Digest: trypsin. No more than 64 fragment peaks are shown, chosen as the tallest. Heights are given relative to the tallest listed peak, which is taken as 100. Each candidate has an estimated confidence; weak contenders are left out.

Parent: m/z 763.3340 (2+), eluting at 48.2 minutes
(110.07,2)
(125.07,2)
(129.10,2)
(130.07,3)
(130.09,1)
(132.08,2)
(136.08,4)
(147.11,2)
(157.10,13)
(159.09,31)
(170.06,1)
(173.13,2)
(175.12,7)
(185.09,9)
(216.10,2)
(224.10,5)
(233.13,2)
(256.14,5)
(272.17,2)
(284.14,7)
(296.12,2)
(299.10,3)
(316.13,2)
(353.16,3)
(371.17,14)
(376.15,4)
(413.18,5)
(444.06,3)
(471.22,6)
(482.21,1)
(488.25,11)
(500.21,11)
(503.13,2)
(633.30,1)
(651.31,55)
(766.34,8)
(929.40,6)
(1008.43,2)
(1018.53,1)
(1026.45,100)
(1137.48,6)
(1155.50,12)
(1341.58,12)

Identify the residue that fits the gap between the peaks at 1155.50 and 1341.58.
Taking the difference yields 186.08, in agreement with tryptophan (W), residue mass 186.08.

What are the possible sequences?
- SPWEPYDYPSER [firm, 99%]

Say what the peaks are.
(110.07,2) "unassigned"
(125.07,2) "unassigned"
(129.10,2) "unassigned"
(130.07,3) "unassigned"
(130.09,1) "unassigned"
(132.08,2) "unassigned"
(136.08,4) "imm Y"
(147.11,2) "unassigned"
(157.10,13) "a2"
(159.09,31) "imm W"
(170.06,1) "unassigned"
(173.13,2) "unassigned"
(175.12,7) "y1"
(185.09,9) "b2"
(216.10,2) "unassigned"
(224.10,5) "unassigned"
(233.13,2) "unassigned"
(256.14,5) "int PW-CO"
(272.17,2) "unassigned"
(284.14,7) "int PW"
(296.12,2) "unassigned"
(299.10,3) "unassigned"
(316.13,2) "int WE"
(353.16,3) "b3-H2O"
(371.17,14) "b3"
(376.15,4) "int PYD"
(413.18,5) "int PWE"
(444.06,3) "unassigned"
(471.22,6) "y4-NH3"
(482.21,1) "b4-H2O"
(488.25,11) "y4"
(500.21,11) "b4"
(503.13,2) "unassigned"
(633.30,1) "y5-H2O"
(651.31,55) "y5"
(766.34,8) "y6"
(929.40,6) "y7"
(1008.43,2) "unassigned"
(1018.53,1) "unassigned"
(1026.45,100) "y8"
(1137.48,6) "y9-H2O"
(1155.50,12) "y9"
(1341.58,12) "y10"

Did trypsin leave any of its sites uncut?
None.

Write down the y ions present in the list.
y1, y4, y5, y6, y7, y8, y9 and y10.